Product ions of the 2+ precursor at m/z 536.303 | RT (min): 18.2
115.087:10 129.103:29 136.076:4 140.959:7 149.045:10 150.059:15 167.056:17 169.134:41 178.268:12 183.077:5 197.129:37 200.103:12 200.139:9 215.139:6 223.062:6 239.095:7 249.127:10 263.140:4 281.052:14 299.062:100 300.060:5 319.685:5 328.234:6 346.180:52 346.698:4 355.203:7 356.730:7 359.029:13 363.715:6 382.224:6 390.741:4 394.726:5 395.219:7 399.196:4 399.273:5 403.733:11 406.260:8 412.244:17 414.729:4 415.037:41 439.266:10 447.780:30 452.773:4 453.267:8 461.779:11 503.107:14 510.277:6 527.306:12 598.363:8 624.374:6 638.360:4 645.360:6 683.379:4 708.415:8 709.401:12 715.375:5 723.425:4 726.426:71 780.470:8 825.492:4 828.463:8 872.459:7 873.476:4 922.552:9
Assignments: 150.06 (y1 +M); 249.13 (y2 +V); 346.18 (y3 +P); 872.46 (y8); 200.14 (b2 +AK); 328.23 (b3 +K); 399.27 (b4 +A); 598.36 (b6 +QA); 726.43 (b7 +Q); 363.72 (b7(2+)); 412.24 (b8(2+) +P); 922.55 (b9 +V); 461.78 (b9(2+)); 708.42 (b7-H2O); 709.40 (b7-NH3); 355.20 (b7-NH3(2+)); 403.73 (b8-NH3(2+)); 452.77 (b9-H2O(2+)); 453.27 (b9-NH3(2+)); 527.31 (prec-H2O(2+)); 399.20 (AQAQ internal)
Rank 1: AKKAQAQPVM (99%)
PTMs: none | Intensity explained: 35% | Backbone bonds with an ion: 7 of 9 | Measured neutral mass: 1070.591 Da | Order not fixed by the main ion series: A1-K2, Q5-A6

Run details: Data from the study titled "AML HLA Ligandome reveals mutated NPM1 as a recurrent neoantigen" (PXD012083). The specimen is from Homo sapiens. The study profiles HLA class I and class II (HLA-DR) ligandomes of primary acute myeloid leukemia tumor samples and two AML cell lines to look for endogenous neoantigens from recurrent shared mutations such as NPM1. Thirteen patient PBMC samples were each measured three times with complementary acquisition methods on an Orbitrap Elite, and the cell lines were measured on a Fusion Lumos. Experimental condition: clinical group: acute myeloid leukemia; extract: HLA-bound peptides (immunoprecipitation). These are peptides measured without any protease digest. The technique used to fragment the peptides was HCD.